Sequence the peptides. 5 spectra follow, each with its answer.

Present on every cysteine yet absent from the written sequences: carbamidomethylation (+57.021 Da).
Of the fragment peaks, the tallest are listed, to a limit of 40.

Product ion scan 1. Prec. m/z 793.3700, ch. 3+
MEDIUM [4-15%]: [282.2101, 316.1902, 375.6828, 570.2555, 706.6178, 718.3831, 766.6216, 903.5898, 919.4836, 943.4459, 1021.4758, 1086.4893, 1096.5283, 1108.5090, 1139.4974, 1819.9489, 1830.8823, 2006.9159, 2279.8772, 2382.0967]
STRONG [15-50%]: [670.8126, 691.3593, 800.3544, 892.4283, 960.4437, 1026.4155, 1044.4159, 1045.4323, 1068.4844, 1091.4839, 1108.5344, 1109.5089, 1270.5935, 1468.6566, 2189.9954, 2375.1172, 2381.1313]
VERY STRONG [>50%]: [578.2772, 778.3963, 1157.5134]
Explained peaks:
y5 578.2772
b10 1157.5134
y7 778.3963
y8 892.4283
b13-H2O 1468.6566
b9 1044.4159
y6 691.3593
b7 800.3544
y10-NH3 1091.4839
b11 1270.5935
y19++ 1068.4844
y17++ 960.4437
b9-H2O 1026.4155
y10 1108.5090
y9 1021.4758
b10-H2O 1139.4974
a3 316.1902
b10-H2O++ 570.2555
Candidate peptides:
* ELTDGHFEDILSENSISDQTK - almost certain
Modifications: none
Elemental formula: C100H156N26O41
Bonds covered: 11 of 20
Protein's organism: Mus musculus

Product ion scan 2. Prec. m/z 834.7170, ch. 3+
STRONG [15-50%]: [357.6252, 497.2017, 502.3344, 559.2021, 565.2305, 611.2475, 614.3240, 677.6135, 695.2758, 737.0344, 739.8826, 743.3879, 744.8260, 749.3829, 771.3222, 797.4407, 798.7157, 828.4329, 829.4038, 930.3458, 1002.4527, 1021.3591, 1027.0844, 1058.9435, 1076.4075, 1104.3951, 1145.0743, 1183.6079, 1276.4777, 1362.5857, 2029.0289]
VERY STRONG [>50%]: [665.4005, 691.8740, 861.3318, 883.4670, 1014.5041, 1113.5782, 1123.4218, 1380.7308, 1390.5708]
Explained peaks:
y12 1380.7308
y8 1014.5041
y9 1113.5782
b8 861.3318
y7 883.4670
y5 665.4005
b12 1276.4777
b5 497.2017
b10-H2O 1104.3951
b9 1021.3591
b14++ 744.8260
y4 502.3344
b13++ 695.2758
Candidate peptides:
* SHGSQCGFCTPGIVMSMYTLLR - highly likely
Modifications: only the fixed ones
Elemental formula: C106H168N30O32S4
Bonds covered: 10 of 21
Protein's organism: Mus musculus

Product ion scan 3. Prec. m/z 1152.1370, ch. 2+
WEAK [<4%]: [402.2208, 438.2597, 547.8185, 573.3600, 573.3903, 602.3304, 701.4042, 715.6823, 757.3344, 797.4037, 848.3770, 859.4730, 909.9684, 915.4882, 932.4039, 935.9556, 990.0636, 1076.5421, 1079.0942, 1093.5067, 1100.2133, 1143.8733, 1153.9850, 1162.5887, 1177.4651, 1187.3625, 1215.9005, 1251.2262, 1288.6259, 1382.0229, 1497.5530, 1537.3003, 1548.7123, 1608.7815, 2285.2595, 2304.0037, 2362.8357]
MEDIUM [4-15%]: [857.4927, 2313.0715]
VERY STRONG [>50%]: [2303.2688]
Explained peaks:
precursor 2303.2688
b8 857.4927
b5 602.3304
b6 701.4042
b3 402.2208
y5 573.3903
b21++ 1079.0942
Candidate peptides:
* CKITVVGVGNVGMACAISILLK - highly likely
Modifications: only the fixed ones
Elemental formula: C100H179N27O28S3
Bonds covered: 6 of 21
Protein's organism: Mus musculus

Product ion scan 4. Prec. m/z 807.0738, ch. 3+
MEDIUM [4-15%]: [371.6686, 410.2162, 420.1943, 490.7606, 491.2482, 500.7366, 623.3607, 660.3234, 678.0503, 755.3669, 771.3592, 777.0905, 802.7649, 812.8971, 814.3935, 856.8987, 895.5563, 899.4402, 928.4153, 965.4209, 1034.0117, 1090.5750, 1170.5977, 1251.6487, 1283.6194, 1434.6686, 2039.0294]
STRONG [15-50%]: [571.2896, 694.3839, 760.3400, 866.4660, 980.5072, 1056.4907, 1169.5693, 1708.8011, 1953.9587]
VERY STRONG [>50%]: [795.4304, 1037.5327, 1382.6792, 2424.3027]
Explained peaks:
y7 795.4304
y10 1037.5327
b14 1382.6792
y6 694.3839
b7 760.3400
y9 980.5072
b12 1169.5693
b11 1056.4907
y8 866.4660
b18-NH3 1708.8011
b17++ 812.8971
b13 1283.6194
b9 928.4153
b7-H2O++ 371.6686
b8-H2O++ 420.1943
y9++ 490.7606
Candidate peptides:
* RDAICGSPAAGLNVGNATSVVFSR - highly likely
Modifications: only the fixed ones
Elemental formula: C101H167N33O34S
Bonds covered: 10 of 23
Protein's organism: Mus musculus

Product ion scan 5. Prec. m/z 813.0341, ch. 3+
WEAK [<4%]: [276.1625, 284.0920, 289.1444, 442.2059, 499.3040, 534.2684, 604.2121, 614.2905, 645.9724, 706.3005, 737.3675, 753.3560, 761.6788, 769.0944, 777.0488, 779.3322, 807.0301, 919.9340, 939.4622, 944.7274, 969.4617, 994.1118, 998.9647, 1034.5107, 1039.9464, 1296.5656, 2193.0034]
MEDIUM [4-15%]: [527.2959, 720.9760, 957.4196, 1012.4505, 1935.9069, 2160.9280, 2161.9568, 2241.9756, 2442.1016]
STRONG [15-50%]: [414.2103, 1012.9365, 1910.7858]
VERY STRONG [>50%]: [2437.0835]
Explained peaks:
precursor 2437.0835
y16 1910.7858
b3 414.2103
b4 527.2959
b18 2161.9568
y18+++ 720.9760
y17++ 1012.4505
y18 2160.9280
y10 1296.5656
a4 499.3040
y2 276.1625
y8-H2O 1034.5107
b8 939.4622
y11++ 706.3005
precursor-H2O+++ 807.0301
Candidate peptides:
* IYHLPDAESDEDEDFKEQTR - highly likely
Modifications: none
Elemental formula: C104H153N27O41
Bonds covered: 7 of 19
Protein's organism: Mus musculus

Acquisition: The material is from Mus musculus. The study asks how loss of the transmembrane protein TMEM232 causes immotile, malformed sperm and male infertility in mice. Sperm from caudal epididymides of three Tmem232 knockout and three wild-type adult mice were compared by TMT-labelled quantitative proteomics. The proteins were cleaved with trypsin. The instrument used was timsTOF Pro. Charge deconvolution was applied to those fragments whose charge was readable.